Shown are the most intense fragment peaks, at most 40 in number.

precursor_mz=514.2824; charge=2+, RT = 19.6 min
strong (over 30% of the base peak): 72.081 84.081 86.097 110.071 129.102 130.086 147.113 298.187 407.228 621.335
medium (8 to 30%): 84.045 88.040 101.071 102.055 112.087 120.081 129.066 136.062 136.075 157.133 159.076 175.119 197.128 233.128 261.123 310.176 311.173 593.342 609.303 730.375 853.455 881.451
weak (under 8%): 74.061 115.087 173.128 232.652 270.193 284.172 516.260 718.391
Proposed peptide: [Formyl]-IRPPEPYK
Conf.: 80%
Observed mass: 1026.550 Da
Peak identities: 84.045 is imm E-H2O, 84.081 is imm K-NH3, 86.097 is imm L/I, 102.055 is imm E, 112.087 is imm R-NH3, 129.102 is y_1-H2O, 130.086 is y_1-NH3, 136.075 is imm Y, 147.113 is y_1, 233.128 is internal PY-CO, 261.123 is internal PY, 270.193 is a_2, 298.187 is b_2, 310.176 is y_2, 311.173 is b_5 2+, 407.228 is y_3, 593.342 is a_5, 621.335 is b_5, 718.391 is b_6, 730.375 is y_6, 853.455 is a_7, 881.451 is b_7

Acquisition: Organism(s): Caulobacter vibrioides NA1000. Recorded for this sample: strain: NA1000; material: cells; genotype: wild type; time: exponential phase; medium: PYE; extract: SCX fraction, IMAC phosphopeptide enrichment. For digestion, trypsin was used. Which instrument and fragmentation? Q Exactive and HCD.